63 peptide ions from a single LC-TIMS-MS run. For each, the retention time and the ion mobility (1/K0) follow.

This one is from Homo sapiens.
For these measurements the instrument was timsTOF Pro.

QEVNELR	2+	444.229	19.6	0.812
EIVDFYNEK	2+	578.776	49.5	0.895
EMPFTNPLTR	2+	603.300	61.7	0.912
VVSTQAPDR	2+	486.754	17.4	0.799
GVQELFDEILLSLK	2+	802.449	88.2	1.103
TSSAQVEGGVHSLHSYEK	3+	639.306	29.1	0.931
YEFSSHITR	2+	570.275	31.3	0.897
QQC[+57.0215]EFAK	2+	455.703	11.7	0.832
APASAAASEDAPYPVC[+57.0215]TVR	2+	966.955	47.2	1.146
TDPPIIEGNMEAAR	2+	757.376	48.7	1.009
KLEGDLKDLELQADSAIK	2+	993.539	61.6	1.237
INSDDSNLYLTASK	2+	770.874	43.7	1.014
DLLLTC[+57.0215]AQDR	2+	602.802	49.1	0.941
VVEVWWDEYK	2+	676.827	69.1	0.972
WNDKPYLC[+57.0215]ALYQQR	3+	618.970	57.5	0.916
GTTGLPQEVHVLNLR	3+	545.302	58.1	0.854
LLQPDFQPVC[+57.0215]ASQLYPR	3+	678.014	75.3	0.921
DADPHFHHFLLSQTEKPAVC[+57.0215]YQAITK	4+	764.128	55.3	0.992
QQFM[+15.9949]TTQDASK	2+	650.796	18.9	0.950
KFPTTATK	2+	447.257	11.7	0.802
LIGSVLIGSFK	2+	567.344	74.2	0.891
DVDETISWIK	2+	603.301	66.5	0.920
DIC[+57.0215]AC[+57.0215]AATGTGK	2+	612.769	26.9	0.901
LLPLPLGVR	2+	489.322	72.1	0.835
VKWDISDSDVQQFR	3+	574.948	56.5	0.856
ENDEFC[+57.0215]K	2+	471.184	15.8	0.815
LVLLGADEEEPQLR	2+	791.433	66.0	1.066
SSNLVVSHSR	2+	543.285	14.0	0.891
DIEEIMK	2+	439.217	45.5	0.812
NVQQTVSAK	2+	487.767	14.4	0.856
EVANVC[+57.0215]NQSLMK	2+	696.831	38.2	0.980
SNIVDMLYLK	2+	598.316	77.3	0.922
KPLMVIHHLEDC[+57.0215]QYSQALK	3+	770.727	46.2	0.947
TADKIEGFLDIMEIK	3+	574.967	85.7	0.860
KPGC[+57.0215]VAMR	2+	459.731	3.9	0.824
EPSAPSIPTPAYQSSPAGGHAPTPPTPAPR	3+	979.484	54.9	1.084
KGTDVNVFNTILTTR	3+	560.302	66.8	0.808
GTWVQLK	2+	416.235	40.6	0.785
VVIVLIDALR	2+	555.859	86.0	0.918
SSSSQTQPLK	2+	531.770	7.5	0.840
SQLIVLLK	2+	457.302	61.4	0.823
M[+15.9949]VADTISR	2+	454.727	21.2	0.802
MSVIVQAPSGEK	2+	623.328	41.7	0.935
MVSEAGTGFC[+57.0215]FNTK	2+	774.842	51.3	1.008
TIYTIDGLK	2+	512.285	51.4	0.857
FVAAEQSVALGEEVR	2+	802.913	54.6	1.047
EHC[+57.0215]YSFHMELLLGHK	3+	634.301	54.6	0.903
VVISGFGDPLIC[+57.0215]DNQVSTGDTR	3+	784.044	76.6	0.940
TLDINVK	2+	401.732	36.2	0.775
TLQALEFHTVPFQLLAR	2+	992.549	87.4	1.237
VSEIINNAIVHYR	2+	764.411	51.0	1.077
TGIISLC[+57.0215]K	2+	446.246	42.0	0.788
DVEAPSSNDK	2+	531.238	17.4	0.853
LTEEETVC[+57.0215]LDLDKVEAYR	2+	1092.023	68.3	1.233
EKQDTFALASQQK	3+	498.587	29.0	0.805
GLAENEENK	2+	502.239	9.2	0.835
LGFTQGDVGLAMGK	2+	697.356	62.8	0.998
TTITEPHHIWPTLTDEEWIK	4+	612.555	71.2	0.877
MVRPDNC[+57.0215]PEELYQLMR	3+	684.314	64.7	0.880
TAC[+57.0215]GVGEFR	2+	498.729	28.7	0.832
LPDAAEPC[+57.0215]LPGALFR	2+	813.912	77.4	1.057
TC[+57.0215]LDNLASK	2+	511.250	31.8	0.862
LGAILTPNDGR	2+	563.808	42.5	0.896